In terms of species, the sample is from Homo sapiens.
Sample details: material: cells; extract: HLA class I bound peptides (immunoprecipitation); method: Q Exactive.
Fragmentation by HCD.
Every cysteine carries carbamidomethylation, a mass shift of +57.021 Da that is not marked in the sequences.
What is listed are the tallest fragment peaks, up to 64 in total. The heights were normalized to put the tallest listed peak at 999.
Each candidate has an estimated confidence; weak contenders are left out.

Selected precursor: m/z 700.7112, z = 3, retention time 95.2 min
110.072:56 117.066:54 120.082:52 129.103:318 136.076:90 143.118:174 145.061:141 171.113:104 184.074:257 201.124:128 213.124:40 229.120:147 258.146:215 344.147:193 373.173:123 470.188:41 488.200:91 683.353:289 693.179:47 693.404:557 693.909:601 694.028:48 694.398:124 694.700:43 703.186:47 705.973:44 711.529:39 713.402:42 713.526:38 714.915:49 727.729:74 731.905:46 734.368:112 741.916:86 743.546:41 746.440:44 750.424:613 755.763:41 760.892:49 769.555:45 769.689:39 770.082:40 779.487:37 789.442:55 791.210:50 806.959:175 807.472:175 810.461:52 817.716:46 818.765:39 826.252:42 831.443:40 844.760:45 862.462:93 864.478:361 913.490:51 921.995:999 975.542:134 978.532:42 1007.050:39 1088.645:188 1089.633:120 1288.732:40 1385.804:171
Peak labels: {"117.066": "a2", "143.118": "internal-GL-CO", "145.061": "b2", "171.113": "internal-GL", "201.124": "internal-TV", "229.120": "internal-LD", "258.146": "b3", "344.147": "internal-LDD", "373.173": "b4", "470.188": "b5-H2O", "488.200": "b5", "693.404": "y12++", "693.909": "y12++ M+1", "694.700": "precursor-H2O+++", "734.368": "y6", "741.916": "y13-NH3++", "750.424": "y13++", "806.959": "y14++", "862.462": "y7", "864.478": "y15++", "913.490": "y16-NH3++", "921.995": "y16++", "975.542": "y8", "978.532": "y17++", "1007.050": "y18++", "1088.645": "y9", "1288.732": "y11", "1385.804": "y12"}
Best hit: SGLDDINPTVLLKERSTEL, very high, 99%
Monoisotopic mass: 2099.1110 Da
Mass error: +0.4 ppm
Explained intensity: 68%
Measured neutral mass: 2099.112 Da
Residues the ladder does not order: T9-V10, E14-L19